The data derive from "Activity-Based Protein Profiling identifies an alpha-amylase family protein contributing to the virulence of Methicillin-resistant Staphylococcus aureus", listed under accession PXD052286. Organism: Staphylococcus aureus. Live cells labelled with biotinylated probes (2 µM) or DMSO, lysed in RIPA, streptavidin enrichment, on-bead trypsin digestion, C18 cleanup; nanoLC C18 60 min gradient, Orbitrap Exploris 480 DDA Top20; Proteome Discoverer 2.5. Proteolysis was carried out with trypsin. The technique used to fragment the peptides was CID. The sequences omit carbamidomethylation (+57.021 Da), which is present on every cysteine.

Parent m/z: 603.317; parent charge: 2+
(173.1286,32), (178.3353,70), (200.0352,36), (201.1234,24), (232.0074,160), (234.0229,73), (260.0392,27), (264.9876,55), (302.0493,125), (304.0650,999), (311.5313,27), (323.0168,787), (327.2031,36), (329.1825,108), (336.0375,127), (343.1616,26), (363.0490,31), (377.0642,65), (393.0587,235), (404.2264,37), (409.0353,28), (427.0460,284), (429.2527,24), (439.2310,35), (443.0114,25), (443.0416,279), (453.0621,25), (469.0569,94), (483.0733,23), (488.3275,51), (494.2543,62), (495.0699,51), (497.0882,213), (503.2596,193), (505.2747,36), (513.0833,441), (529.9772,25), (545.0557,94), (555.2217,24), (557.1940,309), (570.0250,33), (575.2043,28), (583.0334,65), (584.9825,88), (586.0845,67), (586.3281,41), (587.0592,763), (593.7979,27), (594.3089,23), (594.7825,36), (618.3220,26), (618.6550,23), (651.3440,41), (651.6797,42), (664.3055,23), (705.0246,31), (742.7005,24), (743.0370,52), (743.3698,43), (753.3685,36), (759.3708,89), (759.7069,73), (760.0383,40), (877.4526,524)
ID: no reliable match